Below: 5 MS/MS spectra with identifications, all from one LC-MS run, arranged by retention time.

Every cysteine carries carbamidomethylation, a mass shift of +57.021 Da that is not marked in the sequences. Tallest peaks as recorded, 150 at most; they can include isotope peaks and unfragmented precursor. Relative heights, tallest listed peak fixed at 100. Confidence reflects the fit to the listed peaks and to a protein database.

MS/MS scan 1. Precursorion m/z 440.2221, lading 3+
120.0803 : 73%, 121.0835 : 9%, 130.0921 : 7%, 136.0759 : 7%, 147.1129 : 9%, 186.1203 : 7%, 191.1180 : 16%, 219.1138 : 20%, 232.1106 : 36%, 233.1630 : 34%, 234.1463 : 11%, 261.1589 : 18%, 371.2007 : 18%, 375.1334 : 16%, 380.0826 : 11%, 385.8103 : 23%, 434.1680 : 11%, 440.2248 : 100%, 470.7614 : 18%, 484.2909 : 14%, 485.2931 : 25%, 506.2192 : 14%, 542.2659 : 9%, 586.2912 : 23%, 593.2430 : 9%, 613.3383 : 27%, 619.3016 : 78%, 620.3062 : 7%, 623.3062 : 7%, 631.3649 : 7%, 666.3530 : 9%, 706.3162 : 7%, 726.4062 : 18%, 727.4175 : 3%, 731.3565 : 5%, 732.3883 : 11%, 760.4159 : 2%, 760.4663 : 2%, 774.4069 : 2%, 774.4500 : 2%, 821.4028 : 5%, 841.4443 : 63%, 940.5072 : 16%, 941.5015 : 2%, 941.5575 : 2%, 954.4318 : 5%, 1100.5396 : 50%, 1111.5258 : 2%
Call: FACVDLELHSK
Estimated confidence: 0.99
Precursor error: +4.4 ppm | Taxon: Actinidia chinensis | Measured neutral mass: 1317.644 Da | Order not shown by the fragments: none
Identified fragments: 120.0803 (immonium F), 121.0835 (immonium F 13C), 147.1129 (y1), 191.1180 (a2), 219.1138 (b2), 234.1463 (y2), 371.2007 (y3), 375.1334 (int(CVD)), 470.7614 (y8++), 484.2909 (y4), 542.2659 (y9-NH3++), 586.2912 (y10++), 593.2430 (b5), 613.3383 (y5), 706.3162 (b6), 726.4062 (y6), 841.4443 (y7), 940.5072 (y8), 1100.5396 (y9)

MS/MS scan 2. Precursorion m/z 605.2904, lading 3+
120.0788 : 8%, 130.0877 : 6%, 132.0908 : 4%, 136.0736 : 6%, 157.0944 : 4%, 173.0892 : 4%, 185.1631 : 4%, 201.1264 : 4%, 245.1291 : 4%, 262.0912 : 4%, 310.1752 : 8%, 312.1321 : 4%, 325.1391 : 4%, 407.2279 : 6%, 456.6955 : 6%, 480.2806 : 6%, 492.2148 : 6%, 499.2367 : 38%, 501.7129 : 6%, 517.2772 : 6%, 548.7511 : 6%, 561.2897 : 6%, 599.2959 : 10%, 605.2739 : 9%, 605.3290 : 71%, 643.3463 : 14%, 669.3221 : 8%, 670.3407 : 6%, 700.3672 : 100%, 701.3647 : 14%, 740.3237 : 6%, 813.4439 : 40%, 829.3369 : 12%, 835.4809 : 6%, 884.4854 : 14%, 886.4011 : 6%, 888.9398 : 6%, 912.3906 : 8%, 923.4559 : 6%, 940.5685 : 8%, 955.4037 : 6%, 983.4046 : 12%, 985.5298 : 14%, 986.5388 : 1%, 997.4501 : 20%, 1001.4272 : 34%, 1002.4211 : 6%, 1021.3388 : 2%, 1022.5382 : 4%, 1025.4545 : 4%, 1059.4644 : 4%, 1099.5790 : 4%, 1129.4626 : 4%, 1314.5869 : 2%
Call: LMHDCTATALGYGIYK
Estimated confidence: 0.99
Precursor error: -2.5 ppm | Measured neutral mass: 1812.849 Da | Order not shown by the fragments: L1-M2, H3-A7, G13-I14, Y15-K16
Identified fragments: 130.0877 (y1-NH3), 136.0736 (immonium Y), 245.1291 (b2), 310.1752 (y2), 407.2279 (y7++), 456.6955 (b8-H2O++), 480.2806 (y4), 492.2148 (b9-H2O++), 548.7511 (b10-H2O++), 599.2959 (precursor-H2O+++), 643.3463 (y5), 700.3672 (y6), 701.3647 (y6 13C), 813.4439 (y7), 829.3369 (b7), 884.4854 (y8), 983.4046 (b9-H2O), 985.5298 (y9), 986.5388 (y9 13C), 1001.4272 (b9)

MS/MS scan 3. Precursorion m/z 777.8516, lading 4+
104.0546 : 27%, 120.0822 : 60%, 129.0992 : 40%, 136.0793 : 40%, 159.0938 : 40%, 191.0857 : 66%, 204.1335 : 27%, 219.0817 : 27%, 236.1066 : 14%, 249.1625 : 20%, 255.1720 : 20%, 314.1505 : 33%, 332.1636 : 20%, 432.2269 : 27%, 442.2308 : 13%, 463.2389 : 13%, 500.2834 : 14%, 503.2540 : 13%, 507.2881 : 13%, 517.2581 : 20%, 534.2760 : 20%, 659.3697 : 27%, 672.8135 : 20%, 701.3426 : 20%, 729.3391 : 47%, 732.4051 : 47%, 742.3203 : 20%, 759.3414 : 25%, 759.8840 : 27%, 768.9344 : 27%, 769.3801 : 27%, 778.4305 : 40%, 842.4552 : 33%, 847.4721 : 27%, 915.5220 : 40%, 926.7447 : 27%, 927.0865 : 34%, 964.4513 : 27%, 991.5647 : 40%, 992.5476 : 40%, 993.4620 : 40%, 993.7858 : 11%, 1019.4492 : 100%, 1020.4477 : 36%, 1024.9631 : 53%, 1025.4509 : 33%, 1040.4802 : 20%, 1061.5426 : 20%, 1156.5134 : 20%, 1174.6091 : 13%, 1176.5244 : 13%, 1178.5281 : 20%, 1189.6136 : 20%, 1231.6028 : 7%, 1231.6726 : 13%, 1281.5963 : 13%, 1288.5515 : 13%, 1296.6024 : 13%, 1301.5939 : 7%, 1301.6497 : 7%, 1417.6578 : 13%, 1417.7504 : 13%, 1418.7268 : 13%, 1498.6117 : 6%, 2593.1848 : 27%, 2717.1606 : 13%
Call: MSLWYEHLGMLDDTFLHPENSECVGK
Estimated confidence: 0.90
Precursor error: -1.7 ppm | Taxon: Actinidia chinensis | Measured neutral mass: 3107.377 Da | Order not shown by the fragments: M1-S2, W4-L8, G9-D13, T14-L16, P18-E22, C23-V24, G25-K26
Identified fragments: 104.0546 (immonium M), 120.0822 (immonium F), 136.0793 (immonium Y), 159.0938 (immonium W), 191.0857 (a2), 204.1335 (y2), 219.0817 (b2), 314.1505 (b3-H2O), 332.1636 (b3), 463.2389 (y4), 759.3414 (y13++), 1019.4492 (y9), 1020.4477 (y9 13C), 1024.9631 (y18++), 1156.5134 (y10)

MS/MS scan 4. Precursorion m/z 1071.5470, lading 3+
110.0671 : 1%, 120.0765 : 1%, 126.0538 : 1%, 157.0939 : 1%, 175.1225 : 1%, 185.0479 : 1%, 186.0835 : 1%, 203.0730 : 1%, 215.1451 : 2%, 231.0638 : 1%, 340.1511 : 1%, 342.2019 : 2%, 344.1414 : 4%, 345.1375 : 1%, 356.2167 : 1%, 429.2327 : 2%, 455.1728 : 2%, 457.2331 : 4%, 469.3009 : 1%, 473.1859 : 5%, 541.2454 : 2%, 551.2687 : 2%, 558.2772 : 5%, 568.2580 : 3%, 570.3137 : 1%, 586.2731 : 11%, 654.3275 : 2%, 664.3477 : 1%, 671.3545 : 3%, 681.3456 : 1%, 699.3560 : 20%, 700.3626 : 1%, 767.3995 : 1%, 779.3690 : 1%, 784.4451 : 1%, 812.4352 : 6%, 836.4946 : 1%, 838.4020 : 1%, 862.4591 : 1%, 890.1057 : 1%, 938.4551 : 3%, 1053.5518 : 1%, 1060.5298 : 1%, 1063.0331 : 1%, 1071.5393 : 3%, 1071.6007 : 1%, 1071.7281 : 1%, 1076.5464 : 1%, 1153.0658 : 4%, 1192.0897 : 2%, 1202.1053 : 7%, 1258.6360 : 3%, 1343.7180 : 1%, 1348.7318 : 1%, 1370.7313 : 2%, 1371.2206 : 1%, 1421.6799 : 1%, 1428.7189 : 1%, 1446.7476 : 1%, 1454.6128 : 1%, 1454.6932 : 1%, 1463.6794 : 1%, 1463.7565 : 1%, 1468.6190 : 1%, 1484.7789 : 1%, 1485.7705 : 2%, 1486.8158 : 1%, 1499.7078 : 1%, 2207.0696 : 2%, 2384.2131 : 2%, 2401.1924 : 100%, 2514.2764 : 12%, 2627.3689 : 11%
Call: ELDDIIIPPSPVTFPDDRETWNVQLFR
Estimated confidence: 0.90
Precursor error: +0.1 ppm | Taxon: Actinidia chinensis | Measured neutral mass: 3211.619 Da | Order not shown by the fragments: E1-L2, P11-F14, P15-D16, R18-R27
Identified fragments: 340.1511 (b3-H2O), 342.2019 (int(DII)), 455.1728 (b4-H2O), 473.1859 (b4), 558.2772 (a5), 568.2580 (b5-H2O), 586.2731 (b5), 681.3456 (b6-H2O), 699.3560 (b6), 700.3626 (b6 13C), 784.4451 (a7), 812.4352 (b7), 838.4020 (y13++), 1060.5298 (y17++), 1192.0897 (y20-H2O++), 1348.7318 (y10), 1370.7313 (y23++), 1463.7565 (y11), 1485.7705 (y25++), 2207.0696 (y18), 2384.2131 (y20-NH3), 2401.1924 (y20), 2514.2764 (y21), 2627.3689 (y22)

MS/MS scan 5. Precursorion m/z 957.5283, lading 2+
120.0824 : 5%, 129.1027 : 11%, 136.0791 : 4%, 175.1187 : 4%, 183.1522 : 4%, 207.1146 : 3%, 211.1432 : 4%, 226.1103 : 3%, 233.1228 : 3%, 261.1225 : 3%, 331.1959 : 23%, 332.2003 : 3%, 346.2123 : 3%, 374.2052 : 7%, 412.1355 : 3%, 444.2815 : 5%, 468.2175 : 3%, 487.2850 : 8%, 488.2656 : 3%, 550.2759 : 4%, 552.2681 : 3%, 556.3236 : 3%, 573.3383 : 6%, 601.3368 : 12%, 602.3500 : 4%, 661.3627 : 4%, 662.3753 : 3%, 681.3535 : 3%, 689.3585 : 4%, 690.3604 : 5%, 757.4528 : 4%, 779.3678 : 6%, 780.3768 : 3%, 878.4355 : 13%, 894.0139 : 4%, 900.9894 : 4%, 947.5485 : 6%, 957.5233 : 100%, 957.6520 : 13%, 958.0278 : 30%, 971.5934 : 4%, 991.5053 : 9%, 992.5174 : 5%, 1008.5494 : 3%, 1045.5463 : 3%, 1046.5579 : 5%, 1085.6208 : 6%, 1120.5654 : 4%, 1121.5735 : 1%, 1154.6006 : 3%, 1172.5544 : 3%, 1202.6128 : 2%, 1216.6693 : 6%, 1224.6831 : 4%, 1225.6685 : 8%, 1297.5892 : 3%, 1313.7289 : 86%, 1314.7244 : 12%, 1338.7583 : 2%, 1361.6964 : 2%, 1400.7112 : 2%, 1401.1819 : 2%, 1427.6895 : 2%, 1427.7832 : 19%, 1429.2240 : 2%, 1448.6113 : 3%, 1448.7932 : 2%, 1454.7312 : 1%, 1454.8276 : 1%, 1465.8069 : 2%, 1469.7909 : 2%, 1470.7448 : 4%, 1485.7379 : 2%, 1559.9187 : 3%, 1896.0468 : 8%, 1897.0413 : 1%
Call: LPYLNPMNTLQVEILR
Estimated confidence: 0.99
Precursor error: -1.3 ppm | Taxon: Actinidia chinensis | Measured neutral mass: 1913.042 Da | Order not shown by the fragments: T9-L10, Q11-L15
Identified fragments: 175.1187 (y1), 183.1522 (a2), 211.1432 (b2), 261.1225 (int(PY)), 346.2123 (a3), 374.2052 (b3), 487.2850 (b4), 573.3383 (a5), 601.3368 (b5), 681.3535 (b6-NH3), 757.4528 (y6), 900.9894 (y15++), 957.5233 (precursor++), 958.0278 (precursor++ 13C), 971.5934 (y8), 1085.6208 (y9), 1216.6693 (y10), 1313.7289 (y11), 1314.7244 (y11 13C), 1427.7832 (y12)

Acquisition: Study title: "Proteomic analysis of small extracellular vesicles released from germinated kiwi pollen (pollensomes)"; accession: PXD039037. Source organism: Actinidia chinensis. Extracellular vesicles (pollensomes) were isolated from the medium of kiwi pollen germinated in vitro and profiled by proteomics. The aim was to characterise the vesicle proteome and its markers such as ALIX homolog. Sample details: material: extracellular vesicles from pollen; treatment: germinated pollen; medium: germination medium (10% sucrose, boric acid, calcium nitrate). The digesting enzyme was trypsin. The spectra were recorded on TripleTOF 6600.